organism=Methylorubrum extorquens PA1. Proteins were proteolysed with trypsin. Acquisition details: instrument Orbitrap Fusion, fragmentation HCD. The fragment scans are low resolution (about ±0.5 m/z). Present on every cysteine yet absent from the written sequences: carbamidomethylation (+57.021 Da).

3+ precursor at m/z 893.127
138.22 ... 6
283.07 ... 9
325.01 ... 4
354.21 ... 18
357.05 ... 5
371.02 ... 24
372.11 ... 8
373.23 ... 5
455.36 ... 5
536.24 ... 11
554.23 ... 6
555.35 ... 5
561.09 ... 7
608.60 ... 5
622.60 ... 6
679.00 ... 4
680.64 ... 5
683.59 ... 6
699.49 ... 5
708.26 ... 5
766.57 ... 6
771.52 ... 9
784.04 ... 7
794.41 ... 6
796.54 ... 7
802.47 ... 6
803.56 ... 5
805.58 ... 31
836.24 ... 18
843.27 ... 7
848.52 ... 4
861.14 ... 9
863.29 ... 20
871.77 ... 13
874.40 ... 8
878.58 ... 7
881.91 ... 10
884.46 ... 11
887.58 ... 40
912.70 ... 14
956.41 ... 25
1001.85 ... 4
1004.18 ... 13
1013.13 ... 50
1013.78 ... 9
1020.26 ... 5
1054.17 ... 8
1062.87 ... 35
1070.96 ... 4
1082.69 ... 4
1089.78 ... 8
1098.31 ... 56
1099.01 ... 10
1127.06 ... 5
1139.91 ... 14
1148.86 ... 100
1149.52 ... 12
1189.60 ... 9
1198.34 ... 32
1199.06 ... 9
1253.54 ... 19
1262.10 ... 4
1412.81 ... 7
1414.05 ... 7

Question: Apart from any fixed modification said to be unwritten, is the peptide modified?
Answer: None.

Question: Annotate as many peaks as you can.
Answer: 283.07 -> b3, 354.21 -> a4, 536.24 -> b6-H2O, 554.23 -> b6, 561.09 -> y10^2+, 796.54 -> y15-H2O^2+, 805.58 -> y15^2+, 863.29 -> y16^2+, 874.40 -> y25^3+, 912.70 -> y17^2+, 956.41 -> y18^2+, 1004.18 -> y19-H2O^2+, 1013.13 -> y19^2+, 1062.87 -> y20^2+, 1098.31 -> y21^2+, 1139.91 -> y22-H2O^2+ or y22-NH3^2+, 1148.86 -> y22^2+, 1189.60 -> y23-NH3^2+ or y23-H2O^2+, 1198.34 -> y23^2+, 1253.54 -> y24-H2O^2+ or y24-NH3^2+, 1262.10 -> y24^2+

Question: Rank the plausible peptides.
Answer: GPQVTAVNSVDTSTAEAAPPRREAPR
Match probability: 99%
Other possibilities: nothing close

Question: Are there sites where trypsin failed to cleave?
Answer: Yes, 2: after R21 and R22.

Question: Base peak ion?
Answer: m/z 1148.86 corresponds to y22^2+, i.e. the last 22 residues (TAVNSVDTSTAEAAPPRREAPR), charge 2+.